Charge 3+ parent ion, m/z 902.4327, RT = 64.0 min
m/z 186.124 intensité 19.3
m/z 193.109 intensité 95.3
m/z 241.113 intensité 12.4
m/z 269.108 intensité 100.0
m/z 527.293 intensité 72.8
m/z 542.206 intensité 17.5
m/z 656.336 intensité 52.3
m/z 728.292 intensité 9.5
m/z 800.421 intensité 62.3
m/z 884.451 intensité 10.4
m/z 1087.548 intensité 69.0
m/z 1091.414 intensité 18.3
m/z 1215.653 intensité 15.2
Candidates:
1) HMGTDWTFDVDGKKWTPQEISAR (90%)
Error: +2.2 ppm | Explained intensity: 60% | Bonds covered: 7 of 22 | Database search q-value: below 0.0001 | From protein: Chaperone protein DnaK (dnaK_2, A0A4Y4B644) | Residues: 72-94 | Precursor neutral mass: 2704.276 Da | Order not shown by the fragments: H1-M2, G3-D5, T7-D9, V10-K13, W15-T16, P17-R23
Labelled peaks: y7 = 800.421, y9 = 1087.548, y10 = 1215.653, b2 = 269.108, b5 = 542.206, b6 = 728.292, b9 = 1091.414, y8-NH3 = 884.451, a2 = 241.113, GK internal = 186.124

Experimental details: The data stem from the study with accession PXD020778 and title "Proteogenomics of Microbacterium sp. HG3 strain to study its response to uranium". The sample was taken from Microbacterium sp. Experimental condition: strain: HG3. The peptides result from digestion with trypsin. Tandem mass spectra were obtained on Q Exactive HF.